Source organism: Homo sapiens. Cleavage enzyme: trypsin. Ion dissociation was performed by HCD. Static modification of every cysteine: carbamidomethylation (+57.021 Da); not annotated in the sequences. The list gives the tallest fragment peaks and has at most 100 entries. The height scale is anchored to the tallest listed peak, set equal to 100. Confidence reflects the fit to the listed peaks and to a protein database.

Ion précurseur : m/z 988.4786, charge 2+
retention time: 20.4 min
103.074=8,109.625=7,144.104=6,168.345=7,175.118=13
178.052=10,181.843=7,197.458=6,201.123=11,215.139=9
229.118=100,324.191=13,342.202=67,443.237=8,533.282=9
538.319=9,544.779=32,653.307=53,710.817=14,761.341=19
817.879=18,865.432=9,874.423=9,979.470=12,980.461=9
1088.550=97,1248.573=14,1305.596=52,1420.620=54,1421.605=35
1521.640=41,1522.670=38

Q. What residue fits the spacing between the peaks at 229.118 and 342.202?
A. Gap 113.084: leucine or isoleucine (L/I), residue mass 113.084.

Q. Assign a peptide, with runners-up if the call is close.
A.
1. EVILTN[Deamidated]GCPGGESKCVVR: high

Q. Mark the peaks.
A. 229.118 b2; 1088.550 y10; 342.202 b3; 1420.620 y13; 653.307 y12^2; 1305.596 y12; 544.779 y10^2; 761.341 y14^2; 817.879 y15^2; 710.817 y13^2; 1248.573 y11; 324.191 b3-H2O; 175.118 y1; 979.470 prec-H2O^2; 201.123 a2; 215.139 int(LT); 533.282 y4; 874.423 y16^2; 538.319 b5-H2O; 865.432 y16-H2O^2